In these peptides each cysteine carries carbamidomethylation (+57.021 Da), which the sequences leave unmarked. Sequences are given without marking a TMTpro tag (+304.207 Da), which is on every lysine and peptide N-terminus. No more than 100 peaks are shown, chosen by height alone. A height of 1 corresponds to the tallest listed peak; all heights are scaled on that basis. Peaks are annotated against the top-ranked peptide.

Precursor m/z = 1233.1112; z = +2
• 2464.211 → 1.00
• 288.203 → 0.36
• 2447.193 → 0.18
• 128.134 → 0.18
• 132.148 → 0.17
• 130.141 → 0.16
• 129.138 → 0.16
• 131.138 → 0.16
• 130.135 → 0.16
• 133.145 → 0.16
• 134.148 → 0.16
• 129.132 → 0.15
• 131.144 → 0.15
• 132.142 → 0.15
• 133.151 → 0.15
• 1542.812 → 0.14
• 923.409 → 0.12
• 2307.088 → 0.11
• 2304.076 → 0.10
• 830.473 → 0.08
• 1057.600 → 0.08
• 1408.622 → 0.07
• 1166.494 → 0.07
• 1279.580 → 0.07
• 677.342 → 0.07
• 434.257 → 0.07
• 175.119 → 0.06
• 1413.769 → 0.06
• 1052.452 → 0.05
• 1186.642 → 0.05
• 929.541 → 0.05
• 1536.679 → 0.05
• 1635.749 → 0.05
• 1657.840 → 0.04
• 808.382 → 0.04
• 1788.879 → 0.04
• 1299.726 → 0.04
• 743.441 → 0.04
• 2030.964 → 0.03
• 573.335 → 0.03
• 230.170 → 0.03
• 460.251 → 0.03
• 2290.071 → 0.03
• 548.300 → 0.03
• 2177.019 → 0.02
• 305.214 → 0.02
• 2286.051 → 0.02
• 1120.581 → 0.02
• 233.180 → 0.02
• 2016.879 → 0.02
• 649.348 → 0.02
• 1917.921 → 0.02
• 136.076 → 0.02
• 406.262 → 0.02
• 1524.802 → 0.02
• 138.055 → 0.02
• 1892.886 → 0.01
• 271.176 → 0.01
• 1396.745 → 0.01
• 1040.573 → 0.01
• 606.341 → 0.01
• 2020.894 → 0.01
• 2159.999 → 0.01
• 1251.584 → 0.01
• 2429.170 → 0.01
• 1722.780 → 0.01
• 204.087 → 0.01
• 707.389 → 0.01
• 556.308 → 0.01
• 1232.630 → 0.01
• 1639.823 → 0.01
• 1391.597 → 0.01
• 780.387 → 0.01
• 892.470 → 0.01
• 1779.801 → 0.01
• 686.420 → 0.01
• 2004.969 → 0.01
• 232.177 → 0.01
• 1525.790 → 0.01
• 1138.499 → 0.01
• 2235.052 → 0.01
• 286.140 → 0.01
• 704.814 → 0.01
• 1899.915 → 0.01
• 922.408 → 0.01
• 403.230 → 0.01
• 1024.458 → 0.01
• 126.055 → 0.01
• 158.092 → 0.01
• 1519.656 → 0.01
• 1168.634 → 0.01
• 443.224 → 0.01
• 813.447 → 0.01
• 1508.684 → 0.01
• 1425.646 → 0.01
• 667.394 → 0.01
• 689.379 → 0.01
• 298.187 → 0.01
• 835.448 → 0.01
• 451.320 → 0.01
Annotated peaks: tag reporter (128.134), tag reporter (129.132), tag reporter (129.138), tag reporter (130.135), tag reporter (130.141), tag reporter (131.138), tag reporter (131.144), tag reporter (132.142), tag reporter (132.148), tag reporter (133.145), tag reporter (133.151), tag reporter (134.148), y1-NH3 (158.092), y1 (175.119), y2-NH3 (271.176), IGN(+0.98) internal (286.140), y2 (288.203), cleaved tag (305.214), y3 (403.230), a1 (406.262), b1 (434.257), y4-NH3 (443.224), y4 (460.251), b2 (548.300), y5-NH3 (556.308), y5 (573.335), a3 (649.348), b3 (677.342), y6 (686.420), y13 2+ (707.389), y7 (743.441), a4 (780.387), b4 (808.382), y8-NH3 (813.447), y8 (830.473), b5 (923.409), y9 (929.541), a6 (1024.458), y10-NH3 (1040.573), b6 (1052.452), y10 (1057.600), a7 (1138.499), b7 (1166.494), y11-H2O (1168.634), y11 (1186.642), a8 (1251.584), b8 (1279.580), y12 (1299.726), b9-NH3 (1391.597), y13-NH3 (1396.745), b9 (1408.622), y13 (1413.769), a10 (1508.684), b10-NH3 (1519.656), y14-H2O (1524.802), b10 (1536.679), y14 (1542.812), b11 (1635.749), y15-H2O (1639.823), y15 (1657.840), b12 (1722.780), b13 (1779.801), y16 (1788.879), b14 (1892.886), y17-H2O (1899.915), y17 (1917.921), b17-H2O (2159.999)
Proposed sequence: ENEMDENLEQVSGIIGN(+0.98)LR
Assignment confidence: secure
Elemental formula: C96[13C]7H170N26[15N]2O39S
Mass error: +0.1 ppm
Explained intensity: 69%
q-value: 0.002
From protein: Synaptosomal-associated protein 25 (Snap25, P60881)
Protein's organism: Rattus norvegicus
Observed mass: 2464.208 Da

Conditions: Species: Rattus norvegicus. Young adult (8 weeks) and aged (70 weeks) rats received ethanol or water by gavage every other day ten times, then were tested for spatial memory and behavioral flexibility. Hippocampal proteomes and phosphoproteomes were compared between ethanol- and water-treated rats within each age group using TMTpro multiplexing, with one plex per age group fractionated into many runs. Recorded for this sample: material: hippocampus; time: aged (70 weeks old at start); tmt mix: ethanol gavage and water gavage rats; fraction: 11. Cleaved with trypsin. Analysis was carried out on Q Exactive HF.